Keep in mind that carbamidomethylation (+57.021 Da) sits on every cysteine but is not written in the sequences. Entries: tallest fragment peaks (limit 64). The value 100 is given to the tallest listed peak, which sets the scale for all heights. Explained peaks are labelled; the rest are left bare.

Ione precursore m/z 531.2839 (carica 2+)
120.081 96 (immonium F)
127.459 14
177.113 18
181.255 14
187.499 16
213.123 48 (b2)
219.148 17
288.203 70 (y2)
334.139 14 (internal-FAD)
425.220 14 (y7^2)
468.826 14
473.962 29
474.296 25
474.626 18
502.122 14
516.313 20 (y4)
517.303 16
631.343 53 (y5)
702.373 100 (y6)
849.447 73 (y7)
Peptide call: [Acetyl]-AVFADLDLR (confidence 0.99)
PTMs: acetylation on the N-terminus
Theoretical neutral mass: 1060.5553 Da
Share of listed intensity explained: 72%
Cleavages seen: 5 of 8
Protein: Ribonuclease P protein subunit p30 (RPP30, P78346)
Residues: 2-10
Order not shown by the fragments: A1-V2, L6-D7, L8-R9

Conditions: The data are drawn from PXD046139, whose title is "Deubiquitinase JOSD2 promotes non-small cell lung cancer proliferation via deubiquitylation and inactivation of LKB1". The sample was prepared from Homo sapiens. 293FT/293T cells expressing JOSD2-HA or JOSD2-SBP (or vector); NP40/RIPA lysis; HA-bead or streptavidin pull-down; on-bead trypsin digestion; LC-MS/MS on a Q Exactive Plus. Conditions of this sample: material: cell lysate affinity pull-down. Proteolysis: trypsin. Instrument used: Q Exactive Plus. Fragmentation used: HCD.